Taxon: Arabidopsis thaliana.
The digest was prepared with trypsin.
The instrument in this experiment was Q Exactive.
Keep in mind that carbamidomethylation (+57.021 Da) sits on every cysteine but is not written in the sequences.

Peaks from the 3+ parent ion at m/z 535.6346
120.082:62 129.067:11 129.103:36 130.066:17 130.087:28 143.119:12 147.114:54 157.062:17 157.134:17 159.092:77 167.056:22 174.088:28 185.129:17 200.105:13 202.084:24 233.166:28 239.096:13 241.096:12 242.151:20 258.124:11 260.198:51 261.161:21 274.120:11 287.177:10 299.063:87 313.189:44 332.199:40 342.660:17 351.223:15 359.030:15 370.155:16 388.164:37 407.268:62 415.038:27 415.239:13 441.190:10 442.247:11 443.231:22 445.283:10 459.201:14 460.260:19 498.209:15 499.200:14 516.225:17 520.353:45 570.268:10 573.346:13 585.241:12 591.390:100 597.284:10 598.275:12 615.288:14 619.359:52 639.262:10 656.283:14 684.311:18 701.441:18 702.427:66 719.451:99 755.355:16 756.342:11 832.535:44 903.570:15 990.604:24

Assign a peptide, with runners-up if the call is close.
NSWAGVSALQALFIK
P(correct): 99%

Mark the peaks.
Imm-F = 120.082, int. AG = 129.067, y1-H2O = 129.103, y1-NH3 = 130.087, y1 = 147.114, int. AL-CO = 157.134, Imm-W = 159.092, a2 = 174.088, int. AL = 185.129, int. QA = 200.105, b2 = 202.084, int. LF-CO = 233.166, int. LQ = 242.151, int. WA = 258.124, y2 = 260.198, int. LF = 261.161, int. SW = 274.120, int. ALQ = 313.189, int. ALF = 332.199, b3-H2O = 370.155, b3 = 388.164, y3 = 407.268, b4-H2O = 441.190, int. ALFI = 445.283, b4 = 459.201, int. QALF = 460.260, b5-H2O = 498.209, b5-NH3 = 499.200, b5 = 516.225, y4 = 520.353, y5 = 591.390, b6-H2O = 597.284, b6 = 615.288, b7-H2O = 684.311, y6-NH3 = 702.427, y6 = 719.451, b8-H2O = 755.355, b8-NH3 = 756.342, y7 = 832.535, y8 = 903.570, y9 = 990.604

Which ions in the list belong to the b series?
b2, b3, b4, b5 and b6.